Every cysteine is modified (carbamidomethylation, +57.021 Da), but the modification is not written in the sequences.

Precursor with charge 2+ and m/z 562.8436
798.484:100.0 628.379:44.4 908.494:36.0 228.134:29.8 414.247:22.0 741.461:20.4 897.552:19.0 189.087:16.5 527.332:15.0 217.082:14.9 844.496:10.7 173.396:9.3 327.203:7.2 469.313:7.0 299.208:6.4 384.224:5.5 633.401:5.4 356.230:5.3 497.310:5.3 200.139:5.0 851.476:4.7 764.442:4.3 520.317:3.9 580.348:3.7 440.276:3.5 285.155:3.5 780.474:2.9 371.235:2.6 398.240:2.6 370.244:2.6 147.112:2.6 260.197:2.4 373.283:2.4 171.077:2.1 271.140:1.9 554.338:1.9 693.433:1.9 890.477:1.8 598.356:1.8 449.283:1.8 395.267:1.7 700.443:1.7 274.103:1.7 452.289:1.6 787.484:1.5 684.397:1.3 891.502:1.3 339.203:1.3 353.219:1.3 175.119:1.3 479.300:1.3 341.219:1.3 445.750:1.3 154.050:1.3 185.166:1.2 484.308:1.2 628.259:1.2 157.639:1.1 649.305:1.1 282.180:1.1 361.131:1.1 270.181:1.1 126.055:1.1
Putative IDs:
- GGIVGLTLPAAR [confident]
Mods: none | Error: +1.2 ppm | Explained intensity: 67% | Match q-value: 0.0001 | Protein: 3-oxoacyl-[acyl-carrier-protein] reductase FabG (fabG1, A0A0D8FXX1) | Protein positions: 165-176 | Species: Ferrimicrobium acidiphilum | Order not fixed by the main ion series: G1-I3, P9-A11
Explained peaks:
798.484:100.0(y8) 628.379:44.4(y6) 908.494:36.0(?) 228.134:29.8(b3) 414.247:22.0(y4) 741.461:20.4(y7) 897.552:19.0(y9) 189.087:16.5(?) 527.332:15.0(y5) 217.082:14.9(?) 844.496:10.7(?) 173.396:9.3(?) 327.203:7.2(b4) 469.313:7.0(a6) 299.208:6.4(a4) 384.224:5.5(b5) 633.401:5.4(?) 356.230:5.3(a5) 497.310:5.3(b6) 200.139:5.0(a3) 851.476:4.7(?) 764.442:4.3(?) 520.317:3.9(?) 580.348:3.7(b7-H2O) 440.276:3.5(y9-H2O(2+)) 285.155:3.5(?) 780.474:2.9(y8-H2O) 371.235:2.6(y7(2+)) 398.240:2.6(?) 370.244:2.6(?) 147.112:2.6(?) 260.197:2.4(?) 373.283:2.4(?) 171.077:2.1(?) 271.140:1.9(?) 554.338:1.9(?) 693.433:1.9(b8-H2O) 890.477:1.8(?) 598.356:1.8(b7) 449.283:1.8(y9(2+)) 395.267:1.7(?) 700.443:1.7(?) 274.103:1.7(?) 452.289:1.6(?) 787.484:1.5(?) 684.397:1.3(?) 891.502:1.3(?) 339.203:1.3(?) 353.219:1.3(internal LPAA) 175.119:1.3(y1) 479.300:1.3(b6-H2O) 341.219:1.3(?) 445.750:1.3(?) 154.050:1.3(?) 185.166:1.2(?) 484.308:1.2(?) 628.259:1.2(?) 157.639:1.1(?) 649.305:1.1(?) 282.180:1.1(internal LPA) 361.131:1.1(?) 270.181:1.1(internal GIV) 126.055:1.1(?)
Probably mixed in: SEGSMLM[+15.9949]LLK [z=2] - 147.11 [y1]; 217.08 [b2]; 260.20 [y2]; 274.10 [b3]; 373.28 [y3]; 520.32 [y4]; 633.40 [y5]; 764.44 [y6]; 851.48 [y7]; 908.49 [y8]

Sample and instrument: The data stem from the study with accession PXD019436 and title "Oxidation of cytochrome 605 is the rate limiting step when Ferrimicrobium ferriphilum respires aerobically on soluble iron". Sample species: Ferrimicrobium acidiphilum DSM 19497. Sample details: run type: fraction series; strain: DSM 19497; material: cells; fraction: basic reverse phase fraction 12. The digestion used trypsin. Acquisition details: instrument Orbitrap Fusion, fragmentation HCD.